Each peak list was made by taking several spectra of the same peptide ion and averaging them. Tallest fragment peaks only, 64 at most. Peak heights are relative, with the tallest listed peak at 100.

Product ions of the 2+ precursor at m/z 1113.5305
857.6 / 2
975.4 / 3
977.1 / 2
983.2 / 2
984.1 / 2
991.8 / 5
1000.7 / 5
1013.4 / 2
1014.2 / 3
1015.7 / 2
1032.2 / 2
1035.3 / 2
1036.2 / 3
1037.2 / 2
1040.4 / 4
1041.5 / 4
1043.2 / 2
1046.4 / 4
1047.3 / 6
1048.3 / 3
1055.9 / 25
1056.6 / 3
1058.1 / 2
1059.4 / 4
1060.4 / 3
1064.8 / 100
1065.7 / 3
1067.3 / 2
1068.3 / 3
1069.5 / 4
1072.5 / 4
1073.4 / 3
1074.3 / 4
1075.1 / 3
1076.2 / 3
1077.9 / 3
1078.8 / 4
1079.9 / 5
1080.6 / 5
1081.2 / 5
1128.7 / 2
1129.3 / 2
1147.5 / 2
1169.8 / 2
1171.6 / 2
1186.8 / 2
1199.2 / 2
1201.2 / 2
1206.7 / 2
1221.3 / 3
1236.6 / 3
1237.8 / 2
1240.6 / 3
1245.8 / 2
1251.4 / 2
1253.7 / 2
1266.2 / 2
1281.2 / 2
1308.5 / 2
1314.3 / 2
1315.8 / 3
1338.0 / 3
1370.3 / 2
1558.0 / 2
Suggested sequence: GSKNS(+79.97)DIEEAEEKLNEILK (moderate, 70%); else GS(+79.97)KNSDIEEAEEKLNEILK (very weak, 25%)
These differ only in where the modification sits.
Annotated peaks (first sequence):
857.6 / 2 (y7)
975.4 / 3 (none)
977.1 / 2 (none)
983.2 / 2 (none)
984.1 / 2 (none)
991.8 / 5 (none)
1000.7 / 5 (none)
1013.4 / 2 (b10-H3PO4)
1014.2 / 3 (none)
1015.7 / 2 (none)
1032.2 / 2 (none)
1035.3 / 2 (none)
1036.2 / 3 (none)
1037.2 / 2 (none)
1040.4 / 4 (b9)
1041.5 / 4 (none)
1043.2 / 2 (none)
1046.4 / 4 (none)
1047.3 / 6 (none)
1048.3 / 3 (none)
1055.9 / 25 (none)
1056.6 / 3 (none)
1058.1 / 2 (none)
1059.4 / 4 (none)
1060.4 / 3 (none)
1064.8 / 100 (p-H3PO4²⁺)
1065.7 / 3 (none)
1067.3 / 2 (none)
1068.3 / 3 (none)
1069.5 / 4 (none)
1072.5 / 4 (none)
1073.4 / 3 (none)
1074.3 / 4 (none)
1075.1 / 3 (none)
1076.2 / 3 (none)
1077.9 / 3 (none)
1078.8 / 4 (none)
1079.9 / 5 (none)
1080.6 / 5 (none)
1081.2 / 5 (none)
1128.7 / 2 (none)
1129.3 / 2 (none)
1147.5 / 2 (none)
1169.8 / 2 (none)
1171.6 / 2 (none)
1186.8 / 2 (y10)
1199.2 / 2 (none)
1201.2 / 2 (none)
1206.7 / 2 (none)
1221.3 / 3 (none)
1236.6 / 3 (none)
1237.8 / 2 (none)
1240.6 / 3 (none)
1245.8 / 2 (none)
1251.4 / 2 (none)
1253.7 / 2 (none)
1266.2 / 2 (none)
1281.2 / 2 (none)
1308.5 / 2 (none)
1314.3 / 2 (none)
1315.8 / 3 (y11)
1338.0 / 3 (none)
1370.3 / 2 (none)
1558.0 / 2 (none)

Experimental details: The sample is from Plasmodium falciparum. Peptide fragmentation: CID. Fragment masses are of low resolution, good to about 0.5 m/z.